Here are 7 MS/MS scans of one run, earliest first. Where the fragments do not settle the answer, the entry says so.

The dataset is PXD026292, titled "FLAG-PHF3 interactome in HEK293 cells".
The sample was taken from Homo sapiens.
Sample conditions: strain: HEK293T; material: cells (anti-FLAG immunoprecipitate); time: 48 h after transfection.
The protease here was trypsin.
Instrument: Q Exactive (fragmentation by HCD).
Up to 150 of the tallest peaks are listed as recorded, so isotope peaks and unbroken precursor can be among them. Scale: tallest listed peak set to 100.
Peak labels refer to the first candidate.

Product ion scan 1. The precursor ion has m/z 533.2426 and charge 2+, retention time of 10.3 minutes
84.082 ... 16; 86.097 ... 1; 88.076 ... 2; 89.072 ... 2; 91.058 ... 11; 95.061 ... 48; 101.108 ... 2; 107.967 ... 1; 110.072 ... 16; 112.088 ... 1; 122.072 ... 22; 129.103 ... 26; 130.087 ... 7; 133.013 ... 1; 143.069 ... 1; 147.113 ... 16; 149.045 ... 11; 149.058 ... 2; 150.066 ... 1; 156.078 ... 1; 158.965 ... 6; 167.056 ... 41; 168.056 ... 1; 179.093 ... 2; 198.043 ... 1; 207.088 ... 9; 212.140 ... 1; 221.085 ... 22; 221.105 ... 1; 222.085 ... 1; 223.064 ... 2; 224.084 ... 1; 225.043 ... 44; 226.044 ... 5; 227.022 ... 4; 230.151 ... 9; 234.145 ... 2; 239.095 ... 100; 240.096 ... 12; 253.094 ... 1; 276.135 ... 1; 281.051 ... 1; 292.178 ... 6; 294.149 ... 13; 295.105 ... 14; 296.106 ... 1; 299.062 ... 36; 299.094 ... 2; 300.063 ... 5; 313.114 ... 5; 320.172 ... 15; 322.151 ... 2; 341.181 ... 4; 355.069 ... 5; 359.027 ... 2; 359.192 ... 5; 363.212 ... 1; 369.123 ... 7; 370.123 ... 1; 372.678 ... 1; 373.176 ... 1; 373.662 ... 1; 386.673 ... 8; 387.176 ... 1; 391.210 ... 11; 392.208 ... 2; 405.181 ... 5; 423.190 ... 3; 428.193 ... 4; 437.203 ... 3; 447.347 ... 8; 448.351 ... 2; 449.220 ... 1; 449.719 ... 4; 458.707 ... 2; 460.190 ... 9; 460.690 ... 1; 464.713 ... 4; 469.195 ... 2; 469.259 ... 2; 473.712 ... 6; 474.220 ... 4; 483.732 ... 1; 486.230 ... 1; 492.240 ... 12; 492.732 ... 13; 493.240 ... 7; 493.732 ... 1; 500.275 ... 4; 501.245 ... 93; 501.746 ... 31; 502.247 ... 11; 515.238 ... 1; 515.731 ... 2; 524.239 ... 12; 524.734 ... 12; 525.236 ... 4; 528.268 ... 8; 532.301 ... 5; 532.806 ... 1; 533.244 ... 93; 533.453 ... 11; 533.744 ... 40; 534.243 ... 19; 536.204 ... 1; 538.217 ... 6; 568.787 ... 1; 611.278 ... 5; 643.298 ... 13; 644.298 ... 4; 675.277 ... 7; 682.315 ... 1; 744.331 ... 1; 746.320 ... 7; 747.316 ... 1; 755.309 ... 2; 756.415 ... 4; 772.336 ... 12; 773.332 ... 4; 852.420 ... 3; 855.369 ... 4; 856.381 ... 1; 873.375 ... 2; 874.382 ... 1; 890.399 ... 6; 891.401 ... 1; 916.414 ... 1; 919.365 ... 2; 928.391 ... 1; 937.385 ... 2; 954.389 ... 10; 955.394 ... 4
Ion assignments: no assignments
Proposed sequence: no reliable match

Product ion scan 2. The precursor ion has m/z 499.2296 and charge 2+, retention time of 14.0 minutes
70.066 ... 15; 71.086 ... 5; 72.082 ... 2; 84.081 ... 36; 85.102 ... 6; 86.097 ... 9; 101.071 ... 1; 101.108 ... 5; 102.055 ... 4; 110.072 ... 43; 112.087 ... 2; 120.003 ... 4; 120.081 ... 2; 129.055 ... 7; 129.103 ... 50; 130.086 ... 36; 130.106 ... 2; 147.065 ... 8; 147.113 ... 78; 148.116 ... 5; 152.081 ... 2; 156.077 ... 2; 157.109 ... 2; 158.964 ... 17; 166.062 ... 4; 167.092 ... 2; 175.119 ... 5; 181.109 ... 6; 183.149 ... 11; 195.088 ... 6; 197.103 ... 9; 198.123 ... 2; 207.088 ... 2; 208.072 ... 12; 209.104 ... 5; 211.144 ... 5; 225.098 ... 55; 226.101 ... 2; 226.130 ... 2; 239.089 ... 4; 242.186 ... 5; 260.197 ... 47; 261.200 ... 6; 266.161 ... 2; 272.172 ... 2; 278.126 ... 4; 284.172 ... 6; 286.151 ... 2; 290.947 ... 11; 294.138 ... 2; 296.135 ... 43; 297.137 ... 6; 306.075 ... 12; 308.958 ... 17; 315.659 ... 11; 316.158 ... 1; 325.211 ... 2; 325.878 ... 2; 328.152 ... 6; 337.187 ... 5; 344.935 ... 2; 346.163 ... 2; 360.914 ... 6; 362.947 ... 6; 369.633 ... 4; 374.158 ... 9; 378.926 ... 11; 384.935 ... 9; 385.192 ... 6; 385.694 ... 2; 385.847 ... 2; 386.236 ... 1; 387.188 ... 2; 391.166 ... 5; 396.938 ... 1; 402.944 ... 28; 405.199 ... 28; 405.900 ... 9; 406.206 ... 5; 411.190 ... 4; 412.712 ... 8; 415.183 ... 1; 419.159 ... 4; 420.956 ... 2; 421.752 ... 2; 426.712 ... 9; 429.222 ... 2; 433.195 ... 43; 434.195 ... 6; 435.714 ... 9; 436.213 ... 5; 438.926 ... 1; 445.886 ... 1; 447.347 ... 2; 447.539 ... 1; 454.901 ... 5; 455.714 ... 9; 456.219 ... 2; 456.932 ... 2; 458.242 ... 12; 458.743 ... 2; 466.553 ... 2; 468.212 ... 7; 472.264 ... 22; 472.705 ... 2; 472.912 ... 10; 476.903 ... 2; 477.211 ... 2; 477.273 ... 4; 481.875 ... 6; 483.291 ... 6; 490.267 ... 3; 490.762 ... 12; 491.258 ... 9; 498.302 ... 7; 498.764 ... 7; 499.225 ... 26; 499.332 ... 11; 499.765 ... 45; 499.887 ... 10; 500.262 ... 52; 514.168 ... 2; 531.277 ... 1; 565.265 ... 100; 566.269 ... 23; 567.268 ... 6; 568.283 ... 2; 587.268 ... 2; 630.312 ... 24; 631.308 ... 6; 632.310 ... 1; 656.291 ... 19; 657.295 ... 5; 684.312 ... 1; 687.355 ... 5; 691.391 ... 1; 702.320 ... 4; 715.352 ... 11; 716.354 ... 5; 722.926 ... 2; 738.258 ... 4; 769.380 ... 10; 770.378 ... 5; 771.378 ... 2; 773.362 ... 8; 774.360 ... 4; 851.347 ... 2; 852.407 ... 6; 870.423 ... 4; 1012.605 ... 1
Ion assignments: 70.066 [immonium P], 84.081 [immonium K-NH3], 86.097 [immonium L/I], 101.108 [immonium K], 110.072 [immonium H], 129.103 [y1-H2O], 130.086 [y1-NH3], 130.106 [y1-H2O M+1], 147.113 [y1], 148.116 [y1 M+1], 181.109 [int HA-CO], 197.103 [a2], 207.088 [b2-H2O], 209.104 [int HA], 225.098 [b2], 226.101 [b2 M+1], 242.186 [y2-H2O], 260.197 [y2], 261.200 [y2 M+1], 278.126 [b3-H2O], 294.138 [b6 2+], 296.135 [b3], 297.137 [b3 M+1], 306.075 [int PGC[Trioxidation]], 346.163 [int HAH], 369.633 [b7 2+], 387.188 [y7 2+], 405.199 [a4], 406.206 [a4 M+1], 411.190 [y3], 415.183 [b4-H2O], 419.159 [int PGC[Trioxidation]L], 433.195 [b4], 434.195 [b4 M+1], 455.714 [y8 2+], 456.219 [y8 2+ M+1], 468.212 [y4], 565.265 [y5], 566.269 [y5 M+1], 567.268 [y5 M+2], 587.268 [b6], 702.320 [y6], 738.258 [b7], 773.362 [y7], 774.360 [y7 M+1], 851.347 [b8]
Proposed sequence: SHAHPGC[Trioxidation]LK
Match confidence: fairly high, 90%
Modified residues: trioxidation on C7 | Calculated monoisotopic mass: 996.4447 Da | Mass error: -0.1 ppm | Explained intensity: 52% | Cleavages seen: 8 of 8 | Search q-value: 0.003

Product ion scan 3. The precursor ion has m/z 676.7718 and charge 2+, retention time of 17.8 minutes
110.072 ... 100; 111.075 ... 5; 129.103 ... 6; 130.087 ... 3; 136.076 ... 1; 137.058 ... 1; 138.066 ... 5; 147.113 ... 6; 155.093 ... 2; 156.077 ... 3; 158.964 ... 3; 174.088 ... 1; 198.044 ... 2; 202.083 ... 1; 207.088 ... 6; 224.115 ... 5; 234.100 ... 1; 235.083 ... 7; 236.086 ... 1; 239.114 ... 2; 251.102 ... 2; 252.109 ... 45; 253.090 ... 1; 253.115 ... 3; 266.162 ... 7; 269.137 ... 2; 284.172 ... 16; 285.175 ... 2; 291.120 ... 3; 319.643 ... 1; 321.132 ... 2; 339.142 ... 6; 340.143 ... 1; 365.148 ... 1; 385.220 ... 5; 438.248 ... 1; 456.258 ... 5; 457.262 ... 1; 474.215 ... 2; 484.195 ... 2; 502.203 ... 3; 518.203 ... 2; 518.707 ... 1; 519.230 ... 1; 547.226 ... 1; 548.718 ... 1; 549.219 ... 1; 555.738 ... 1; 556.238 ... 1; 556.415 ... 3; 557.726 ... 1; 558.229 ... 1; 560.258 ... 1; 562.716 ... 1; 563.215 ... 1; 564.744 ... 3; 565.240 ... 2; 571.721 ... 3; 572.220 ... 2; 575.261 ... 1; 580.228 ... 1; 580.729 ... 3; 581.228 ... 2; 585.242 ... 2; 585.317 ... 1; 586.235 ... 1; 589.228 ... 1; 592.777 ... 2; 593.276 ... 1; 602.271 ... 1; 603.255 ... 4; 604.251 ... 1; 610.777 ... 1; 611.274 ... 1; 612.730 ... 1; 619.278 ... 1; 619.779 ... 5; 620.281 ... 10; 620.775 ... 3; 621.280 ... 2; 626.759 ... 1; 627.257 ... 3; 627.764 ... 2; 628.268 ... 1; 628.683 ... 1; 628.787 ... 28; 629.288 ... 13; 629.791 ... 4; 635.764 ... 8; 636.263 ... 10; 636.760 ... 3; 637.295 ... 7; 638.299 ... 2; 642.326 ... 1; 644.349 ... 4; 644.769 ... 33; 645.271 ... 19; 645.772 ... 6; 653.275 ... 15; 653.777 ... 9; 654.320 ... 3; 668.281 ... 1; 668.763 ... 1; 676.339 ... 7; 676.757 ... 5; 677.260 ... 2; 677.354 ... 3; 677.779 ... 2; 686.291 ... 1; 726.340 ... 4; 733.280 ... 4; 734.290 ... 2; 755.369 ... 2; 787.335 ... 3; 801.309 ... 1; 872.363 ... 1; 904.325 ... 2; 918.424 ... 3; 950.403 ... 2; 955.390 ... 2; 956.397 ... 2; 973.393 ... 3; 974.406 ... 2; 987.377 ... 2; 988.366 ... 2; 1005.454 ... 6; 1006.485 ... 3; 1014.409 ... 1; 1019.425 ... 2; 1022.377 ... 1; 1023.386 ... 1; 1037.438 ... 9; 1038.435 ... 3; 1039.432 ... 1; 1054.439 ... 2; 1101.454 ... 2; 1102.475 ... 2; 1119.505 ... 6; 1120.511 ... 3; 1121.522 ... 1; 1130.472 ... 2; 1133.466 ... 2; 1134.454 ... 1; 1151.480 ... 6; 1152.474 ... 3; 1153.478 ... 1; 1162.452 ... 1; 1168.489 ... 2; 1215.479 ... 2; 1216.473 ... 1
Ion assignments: no assignments
Proposed sequence: no reliable match

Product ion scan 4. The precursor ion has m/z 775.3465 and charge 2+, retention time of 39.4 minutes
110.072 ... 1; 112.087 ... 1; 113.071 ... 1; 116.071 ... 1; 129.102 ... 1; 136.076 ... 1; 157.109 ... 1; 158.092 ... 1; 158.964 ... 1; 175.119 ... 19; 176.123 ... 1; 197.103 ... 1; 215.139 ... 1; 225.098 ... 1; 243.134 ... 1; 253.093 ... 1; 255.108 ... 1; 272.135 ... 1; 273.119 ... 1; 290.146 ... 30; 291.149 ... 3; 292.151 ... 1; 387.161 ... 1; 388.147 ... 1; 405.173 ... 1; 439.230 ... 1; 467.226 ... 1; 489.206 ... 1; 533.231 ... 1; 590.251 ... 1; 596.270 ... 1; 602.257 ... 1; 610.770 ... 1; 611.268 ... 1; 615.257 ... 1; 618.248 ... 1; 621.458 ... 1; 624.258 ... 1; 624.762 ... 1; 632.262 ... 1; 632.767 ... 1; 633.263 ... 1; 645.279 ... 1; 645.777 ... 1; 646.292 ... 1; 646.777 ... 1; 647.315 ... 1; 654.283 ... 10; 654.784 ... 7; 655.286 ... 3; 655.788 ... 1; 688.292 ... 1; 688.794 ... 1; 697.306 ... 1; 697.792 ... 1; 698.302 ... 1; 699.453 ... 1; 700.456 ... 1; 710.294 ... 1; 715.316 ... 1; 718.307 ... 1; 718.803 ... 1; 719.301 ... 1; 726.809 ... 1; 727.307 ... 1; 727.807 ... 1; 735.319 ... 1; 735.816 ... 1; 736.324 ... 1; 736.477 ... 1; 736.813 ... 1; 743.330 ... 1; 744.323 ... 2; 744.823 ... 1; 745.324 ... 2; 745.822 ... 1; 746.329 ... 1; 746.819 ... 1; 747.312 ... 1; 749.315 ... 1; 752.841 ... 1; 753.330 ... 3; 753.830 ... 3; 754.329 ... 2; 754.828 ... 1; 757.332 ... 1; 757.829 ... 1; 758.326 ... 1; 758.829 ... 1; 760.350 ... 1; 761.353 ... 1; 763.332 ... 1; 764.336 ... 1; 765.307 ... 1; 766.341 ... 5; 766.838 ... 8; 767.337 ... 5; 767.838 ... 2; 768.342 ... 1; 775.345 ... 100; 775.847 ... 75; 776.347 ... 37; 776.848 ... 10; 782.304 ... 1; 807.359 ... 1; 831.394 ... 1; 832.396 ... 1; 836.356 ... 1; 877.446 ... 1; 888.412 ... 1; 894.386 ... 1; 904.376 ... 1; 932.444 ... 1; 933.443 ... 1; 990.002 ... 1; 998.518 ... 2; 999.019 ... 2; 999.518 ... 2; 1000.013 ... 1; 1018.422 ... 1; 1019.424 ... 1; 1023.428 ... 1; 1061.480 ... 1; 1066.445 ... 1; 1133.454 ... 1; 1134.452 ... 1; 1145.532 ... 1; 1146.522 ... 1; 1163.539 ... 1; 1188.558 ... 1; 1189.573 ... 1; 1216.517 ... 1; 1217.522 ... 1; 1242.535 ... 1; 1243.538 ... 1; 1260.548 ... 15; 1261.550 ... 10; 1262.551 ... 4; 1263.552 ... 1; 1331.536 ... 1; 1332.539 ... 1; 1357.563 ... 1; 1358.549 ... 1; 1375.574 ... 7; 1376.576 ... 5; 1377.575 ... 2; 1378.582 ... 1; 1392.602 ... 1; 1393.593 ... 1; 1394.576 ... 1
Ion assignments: 110.072 [immonium H], 112.087 [immonium R-NH3], 157.109 [y1-H2O], 158.092 [y1-NH3], 175.119 [y1], 176.123 [y1 M+1], 197.103 [int SH-CO], 215.139 [a2], 225.098 [int SH], 243.134 [b2], 272.135 [y2-H2O], 273.119 [y2-NH3], 290.146 [y2], 291.149 [y2 M+1], 292.151 [y2 M+2], 387.161 [y3-H2O], 388.147 [y3-NH3], 405.173 [y3], 439.230 [a4], 467.226 [b4], 533.231 [y4], 590.251 [a5], 602.257 [y10-NH3 2+], 610.770 [y10 2+], 611.268 [y10 2+ M+1], 618.248 [b5], 645.279 [y11-H2O 2+], 654.283 [y11 2+], 654.784 [y11 2+ M+1], 655.286 [y11 2+ M+2], 655.788 [y11 2+ M+3], 688.292 [b12 2+], 688.794 [b12 2+ M+1], 710.294 [y12-NH3 2+], 718.803 [y12 2+], 719.301 [y12 2+ M+1], 743.330 [y6-NH3], 766.341 [parent-H2O 2+], 766.838 [parent-NH3 2+], 767.337 [parent-NH3 2+ M+1], 767.838 [parent-NH3 2+ M+2], 768.342 [parent-NH3 2+ M+3], 775.345 [parent 2+], 775.847 [parent 2+ M+1], 776.347 [parent 2+ M+2], 776.848 [parent 2+ M+3], 831.394 [y7], 832.396 [y7 M+1], 904.376 [b8], 932.444 [y8], 933.443 [y8 M+1], 1066.445 [y9-NH3], 1242.535 [b11-H2O], 1243.538 [b11-H2O M+1], 1260.548 [b11], 1261.550 [b11 M+1], 1262.551 [b11 M+2], 1263.552 [b11 M+3], 1357.563 [b12-H2O], 1358.549 [b12-NH3], 1375.574 [b12], 1376.576 [b12 M+1], 1377.575 [b12 M+2], 1378.582 [b12 M+3]
Proposed sequence: IESHETANLQDDR with a sodium ion in place of a proton (+21.982 Da) (unlocalised)
Match confidence: fairly high, 90%

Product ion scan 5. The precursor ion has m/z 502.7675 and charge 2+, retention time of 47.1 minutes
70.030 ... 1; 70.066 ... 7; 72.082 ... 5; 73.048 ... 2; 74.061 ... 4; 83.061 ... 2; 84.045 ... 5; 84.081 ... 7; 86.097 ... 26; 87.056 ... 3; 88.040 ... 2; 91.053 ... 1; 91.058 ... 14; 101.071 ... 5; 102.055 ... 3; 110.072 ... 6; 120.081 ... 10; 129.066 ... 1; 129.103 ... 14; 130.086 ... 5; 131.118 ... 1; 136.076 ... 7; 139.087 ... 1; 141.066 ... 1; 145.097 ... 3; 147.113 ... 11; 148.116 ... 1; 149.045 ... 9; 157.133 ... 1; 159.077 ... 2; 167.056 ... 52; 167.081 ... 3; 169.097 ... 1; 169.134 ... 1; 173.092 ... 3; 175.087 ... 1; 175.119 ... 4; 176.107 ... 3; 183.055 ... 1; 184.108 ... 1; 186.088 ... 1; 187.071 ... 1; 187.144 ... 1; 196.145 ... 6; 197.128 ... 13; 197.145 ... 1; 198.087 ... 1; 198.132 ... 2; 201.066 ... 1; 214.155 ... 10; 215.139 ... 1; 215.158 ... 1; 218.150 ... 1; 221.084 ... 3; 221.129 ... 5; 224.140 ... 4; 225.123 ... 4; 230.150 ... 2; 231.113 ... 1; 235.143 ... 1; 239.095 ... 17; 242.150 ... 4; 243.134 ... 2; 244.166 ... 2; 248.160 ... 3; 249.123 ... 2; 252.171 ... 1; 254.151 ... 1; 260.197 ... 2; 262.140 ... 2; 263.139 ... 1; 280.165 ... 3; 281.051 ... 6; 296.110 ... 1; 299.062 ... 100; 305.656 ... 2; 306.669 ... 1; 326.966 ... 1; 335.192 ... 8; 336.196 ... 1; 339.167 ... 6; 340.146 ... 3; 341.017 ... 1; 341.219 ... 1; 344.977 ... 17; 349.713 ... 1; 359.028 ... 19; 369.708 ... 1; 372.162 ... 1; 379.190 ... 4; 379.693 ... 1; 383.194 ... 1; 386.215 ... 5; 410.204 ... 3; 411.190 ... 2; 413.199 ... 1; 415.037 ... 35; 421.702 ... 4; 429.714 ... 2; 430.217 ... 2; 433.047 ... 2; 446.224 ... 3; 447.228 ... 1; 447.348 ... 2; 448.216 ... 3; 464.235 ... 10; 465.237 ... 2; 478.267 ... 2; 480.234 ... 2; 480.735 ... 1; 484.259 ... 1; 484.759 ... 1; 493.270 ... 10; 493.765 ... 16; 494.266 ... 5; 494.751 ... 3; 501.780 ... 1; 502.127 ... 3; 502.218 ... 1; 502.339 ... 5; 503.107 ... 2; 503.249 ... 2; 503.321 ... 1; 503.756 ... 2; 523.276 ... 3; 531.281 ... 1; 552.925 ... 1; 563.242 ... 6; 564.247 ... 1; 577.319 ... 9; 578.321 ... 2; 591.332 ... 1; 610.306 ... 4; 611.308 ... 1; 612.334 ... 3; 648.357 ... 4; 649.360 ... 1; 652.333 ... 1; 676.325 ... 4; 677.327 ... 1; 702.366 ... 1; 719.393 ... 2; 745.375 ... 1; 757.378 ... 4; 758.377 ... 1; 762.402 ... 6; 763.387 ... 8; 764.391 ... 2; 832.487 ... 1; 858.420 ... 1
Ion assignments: 74.061 [immonium T], 84.045 [immonium E-H2O], 84.081 [immonium K-NH3], 86.097 [immonium L/I], 101.071 [a1], 102.055 [immonium E], 129.103 [y1-H2O], 130.086 [y1-NH3], 147.113 [y1], 148.116 [y1 M+1], 214.155 [a2], 215.158 [a2 M+1], 224.140 [b2-H2O], 225.123 [b2-NH3], 230.150 [y2-H2O], 242.150 [b2], 248.160 [y2], 335.192 [y3], 336.196 [y3 M+1], 339.167 [b3-H2O], 340.146 [b3-NH3], 410.204 [b4-H2O], 411.190 [b4-NH3], 446.224 [y4-H2O], 447.228 [y4-H2O M+1], 464.235 [y4], 465.237 [y4 M+1], 493.765 [parent-H2O 2+], 494.266 [parent-H2O 2+ M+1], 577.319 [y5], 578.321 [y5 M+1], 648.357 [y6], 649.360 [y6 M+1], 652.333 [b6-H2O], 745.375 [y7-H2O], 757.378 [b7], 758.377 [b7 M+1], 763.387 [y7], 764.391 [y7 M+1], 858.420 [b8]
Proposed sequence: QLN[Deamidated]AIESTK
Match confidence: high, 98%
Modified residues: deamidation on N3 | Calculated monoisotopic mass: 1003.5186 Da | Mass error: +1.8 ppm | Explained intensity: 29% | Cleavages seen: 7 of 8 | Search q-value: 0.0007

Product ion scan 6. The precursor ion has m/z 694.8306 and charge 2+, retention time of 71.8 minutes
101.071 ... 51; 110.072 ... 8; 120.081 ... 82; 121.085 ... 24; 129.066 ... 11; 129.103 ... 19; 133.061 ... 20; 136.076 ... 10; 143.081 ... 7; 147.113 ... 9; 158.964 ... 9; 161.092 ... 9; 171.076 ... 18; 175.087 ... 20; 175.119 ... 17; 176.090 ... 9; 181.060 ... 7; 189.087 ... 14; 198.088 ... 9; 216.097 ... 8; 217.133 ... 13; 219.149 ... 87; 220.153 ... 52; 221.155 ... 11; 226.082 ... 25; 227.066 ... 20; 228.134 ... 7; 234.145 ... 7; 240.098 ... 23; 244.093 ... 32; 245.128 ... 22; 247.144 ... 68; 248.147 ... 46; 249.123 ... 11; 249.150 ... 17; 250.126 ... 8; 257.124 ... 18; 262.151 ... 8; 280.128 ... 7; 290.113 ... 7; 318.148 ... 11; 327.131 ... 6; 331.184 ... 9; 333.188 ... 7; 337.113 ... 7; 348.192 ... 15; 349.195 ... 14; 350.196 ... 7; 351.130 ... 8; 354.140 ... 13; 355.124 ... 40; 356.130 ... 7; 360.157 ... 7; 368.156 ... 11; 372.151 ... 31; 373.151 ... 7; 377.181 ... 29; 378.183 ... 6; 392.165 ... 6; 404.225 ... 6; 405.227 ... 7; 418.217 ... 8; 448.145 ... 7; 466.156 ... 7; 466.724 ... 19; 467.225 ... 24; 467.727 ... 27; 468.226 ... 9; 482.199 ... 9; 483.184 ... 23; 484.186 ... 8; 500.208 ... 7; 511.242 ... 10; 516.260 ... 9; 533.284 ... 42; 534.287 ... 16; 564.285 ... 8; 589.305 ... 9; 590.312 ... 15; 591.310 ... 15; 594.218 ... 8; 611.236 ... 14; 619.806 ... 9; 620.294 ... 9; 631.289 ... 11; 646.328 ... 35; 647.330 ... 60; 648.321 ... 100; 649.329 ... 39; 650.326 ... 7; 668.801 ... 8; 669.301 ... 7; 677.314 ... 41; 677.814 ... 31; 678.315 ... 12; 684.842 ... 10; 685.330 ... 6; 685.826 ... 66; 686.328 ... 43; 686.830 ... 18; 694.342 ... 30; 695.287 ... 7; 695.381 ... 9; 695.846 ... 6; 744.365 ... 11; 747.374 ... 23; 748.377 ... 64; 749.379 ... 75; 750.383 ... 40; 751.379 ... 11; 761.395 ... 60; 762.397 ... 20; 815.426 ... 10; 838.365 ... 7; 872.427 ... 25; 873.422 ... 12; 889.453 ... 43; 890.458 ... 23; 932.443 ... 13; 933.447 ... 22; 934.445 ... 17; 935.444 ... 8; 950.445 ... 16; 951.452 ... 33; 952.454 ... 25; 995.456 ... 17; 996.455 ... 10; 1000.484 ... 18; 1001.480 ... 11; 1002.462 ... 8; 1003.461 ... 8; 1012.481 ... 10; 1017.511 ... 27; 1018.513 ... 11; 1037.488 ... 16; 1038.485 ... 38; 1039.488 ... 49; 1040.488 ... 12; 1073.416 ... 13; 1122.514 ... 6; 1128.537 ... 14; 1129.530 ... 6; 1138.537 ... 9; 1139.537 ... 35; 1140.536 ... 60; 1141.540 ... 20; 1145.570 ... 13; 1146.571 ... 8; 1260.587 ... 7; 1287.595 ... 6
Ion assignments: 101.071 [a1], 120.081 [immonium F], 133.061 [y1], 216.097 [a2], 217.133 [int PF-CO], 226.082 [b2-H2O], 227.066 [b2-NH3], 244.093 [b2], 245.128 [int PF], 257.124 [int QQ], 280.128 [y2], 354.140 [b3-H2O], 355.124 [b3-NH3], 356.130 [b3-NH3 M+1], 360.157 [y3-NH3], 372.151 [b3], 373.151 [b3 M+1], 377.181 [y3], 378.183 [y3 M+1], 482.199 [b4-H2O], 483.184 [b4-NH3], 484.186 [b4-NH3 M+1], 500.208 [b4], 516.260 [y4-NH3], 533.284 [y4], 534.287 [y4 M+1], 564.285 [y9-H2O 2+], 611.236 [b5-NH3], 619.806 [b10-H2O 2+], 620.294 [b10-NH3 2+], 631.289 [y5-NH3], 685.826 [parent-H2O 2+], 686.328 [parent-H2O 2+ M+1], 686.830 [parent-H2O 2+ M+2], 744.365 [y6-NH3], 761.395 [y6], 762.397 [y6 M+1], 838.365 [b7-H2O], 872.427 [y7-NH3], 889.453 [y7], 890.458 [y7 M+1], 995.456 [b8-NH3], 996.455 [b8-NH3 M+1], 1000.484 [y8-NH3], 1001.480 [y8-NH3 M+1], 1012.481 [b8], 1017.511 [y8], 1018.513 [y8 M+1], 1128.537 [y9-NH3], 1145.570 [y9], 1146.571 [y9 M+1], 1260.587 [y10]
Proposed sequence: QDQQQLDRPFN
Match confidence: high, 99%
Modified residues: none | Calculated monoisotopic mass: 1387.6480 Da | Mass error: -1.0 ppm | Explained intensity: 36% | Cleavages seen: 9 of 10 | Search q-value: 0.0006

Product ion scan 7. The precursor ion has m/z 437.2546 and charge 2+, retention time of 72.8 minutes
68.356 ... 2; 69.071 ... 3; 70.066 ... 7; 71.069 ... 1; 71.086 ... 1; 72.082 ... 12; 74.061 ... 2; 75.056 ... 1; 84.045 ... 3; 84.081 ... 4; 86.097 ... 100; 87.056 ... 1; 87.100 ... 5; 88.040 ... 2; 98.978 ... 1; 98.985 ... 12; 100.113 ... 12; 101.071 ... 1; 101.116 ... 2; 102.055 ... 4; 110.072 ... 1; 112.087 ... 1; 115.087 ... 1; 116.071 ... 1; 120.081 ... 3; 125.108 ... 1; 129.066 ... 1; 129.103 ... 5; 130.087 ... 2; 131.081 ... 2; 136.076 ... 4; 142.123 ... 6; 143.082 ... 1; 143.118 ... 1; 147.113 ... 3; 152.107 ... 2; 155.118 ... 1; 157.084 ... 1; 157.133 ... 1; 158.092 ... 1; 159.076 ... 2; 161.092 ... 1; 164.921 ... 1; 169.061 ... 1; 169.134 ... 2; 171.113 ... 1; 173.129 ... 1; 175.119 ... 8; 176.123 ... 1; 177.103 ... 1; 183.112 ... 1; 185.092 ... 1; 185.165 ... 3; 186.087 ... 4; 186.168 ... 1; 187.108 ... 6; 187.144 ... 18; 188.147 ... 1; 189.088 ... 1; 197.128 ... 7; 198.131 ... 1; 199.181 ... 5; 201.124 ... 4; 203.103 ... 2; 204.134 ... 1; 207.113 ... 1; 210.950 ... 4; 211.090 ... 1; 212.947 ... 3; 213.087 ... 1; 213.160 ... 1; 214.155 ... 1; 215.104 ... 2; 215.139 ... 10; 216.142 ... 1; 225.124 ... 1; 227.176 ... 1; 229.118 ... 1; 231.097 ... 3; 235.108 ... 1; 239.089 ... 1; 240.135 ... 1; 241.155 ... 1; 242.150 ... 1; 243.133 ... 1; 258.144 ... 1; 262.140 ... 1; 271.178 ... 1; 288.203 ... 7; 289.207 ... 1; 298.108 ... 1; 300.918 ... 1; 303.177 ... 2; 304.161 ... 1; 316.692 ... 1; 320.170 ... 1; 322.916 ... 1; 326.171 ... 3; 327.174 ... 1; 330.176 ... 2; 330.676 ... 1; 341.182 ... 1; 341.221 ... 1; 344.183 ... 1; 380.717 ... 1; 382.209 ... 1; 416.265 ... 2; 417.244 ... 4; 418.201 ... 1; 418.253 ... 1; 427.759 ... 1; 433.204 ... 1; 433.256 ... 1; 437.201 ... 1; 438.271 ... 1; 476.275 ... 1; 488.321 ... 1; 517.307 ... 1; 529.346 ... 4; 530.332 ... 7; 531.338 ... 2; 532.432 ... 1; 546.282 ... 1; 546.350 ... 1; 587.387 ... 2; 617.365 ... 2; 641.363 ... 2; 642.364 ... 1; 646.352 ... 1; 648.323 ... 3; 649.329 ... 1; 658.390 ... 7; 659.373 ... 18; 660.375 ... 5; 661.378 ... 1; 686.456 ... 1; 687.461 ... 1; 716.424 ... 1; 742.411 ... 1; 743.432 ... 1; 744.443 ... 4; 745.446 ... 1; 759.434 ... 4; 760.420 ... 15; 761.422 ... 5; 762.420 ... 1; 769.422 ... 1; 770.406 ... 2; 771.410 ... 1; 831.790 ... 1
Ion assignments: 74.061 [immonium T], 84.045 [immonium E-H2O], 86.097 [immonium L/I], 87.100 [immonium L/I M+1], 102.055 [immonium E], 112.087 [immonium R-NH3], 158.092 [y1-NH3], 175.119 [y1], 176.123 [y1 M+1], 187.144 [a2], 188.147 [a2 M+1], 197.128 [b2-H2O], 198.131 [b2-H2O M+1], 203.103 [int TE-CO], 213.087 [int TE-H2O], 215.139 [b2], 216.142 [b2 M+1], 225.124 [int EI-H2O], 231.097 [int TE], 243.133 [int EI], 271.178 [y2-NH3], 288.203 [y2], 289.207 [y2 M+1], 326.171 [b3-H2O], 327.174 [b3-H2O M+1], 344.183 [b3], 380.717 [y6 2+], 417.244 [y3], 530.332 [y4], 531.338 [y4 M+1], 641.363 [y5-H2O], 642.364 [y5-H2O M+1], 659.373 [y5], 660.375 [y5 M+1], 661.378 [y5 M+2], 742.411 [y6-H2O], 760.420 [y6], 761.422 [y6 M+1], 762.420 [y6 M+2]
Proposed sequence: ITEIELR
Match confidence: low, 40%
Other candidates: LTELQ[Deamidated]LR (very low, 35%); LTELLER (very low, 15%)
The evidence is split between these peptides.